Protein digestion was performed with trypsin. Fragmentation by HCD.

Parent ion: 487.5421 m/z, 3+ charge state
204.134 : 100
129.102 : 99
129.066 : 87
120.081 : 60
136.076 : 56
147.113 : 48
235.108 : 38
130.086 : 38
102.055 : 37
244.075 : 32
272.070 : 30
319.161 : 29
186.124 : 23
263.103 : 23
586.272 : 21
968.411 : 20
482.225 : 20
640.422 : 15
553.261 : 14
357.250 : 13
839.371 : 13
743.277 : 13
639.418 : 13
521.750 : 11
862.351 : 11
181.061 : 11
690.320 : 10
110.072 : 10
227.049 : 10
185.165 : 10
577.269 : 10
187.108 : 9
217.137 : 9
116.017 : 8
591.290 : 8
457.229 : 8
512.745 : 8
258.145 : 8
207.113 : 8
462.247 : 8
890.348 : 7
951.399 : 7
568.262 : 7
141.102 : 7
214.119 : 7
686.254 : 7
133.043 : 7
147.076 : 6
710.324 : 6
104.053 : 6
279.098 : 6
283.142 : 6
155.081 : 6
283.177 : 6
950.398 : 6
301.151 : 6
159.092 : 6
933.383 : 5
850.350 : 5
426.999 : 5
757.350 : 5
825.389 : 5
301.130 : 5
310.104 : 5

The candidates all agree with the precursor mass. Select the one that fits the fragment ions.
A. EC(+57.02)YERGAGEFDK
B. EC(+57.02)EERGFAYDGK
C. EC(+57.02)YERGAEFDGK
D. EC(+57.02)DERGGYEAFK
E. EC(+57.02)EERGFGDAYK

Answer: B
The counts of b and y ions that match are 2 for A, 9 for B, 4 for C, 2 for D and 6 for E.

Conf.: high
Peak labels: 102.06 a1, 120.08 imm F, 129.10 y1-H2O, 130.09 y1-NH3, 133.04 imm C(cam), 136.08 imm Y, 147.11 y1, 186.12 y2-H2O, 187.11 y2-NH3, 204.13 y2, 207.11 internal-AY-CO, 235.11 internal-AY, 272.07 b2-H2O, 279.10 internal-YD, 301.15 y3-H2O, 319.16 y3, 457.23 y8++, 482.23 y4, 512.75 y9-H2O++, 521.75 y9++, 553.26 y5, 577.27 y10-H2O++, 586.27 y10++, 686.25 b5-H2O, 743.28 b6-H2O, 757.35 y7, 890.35 b7-H2O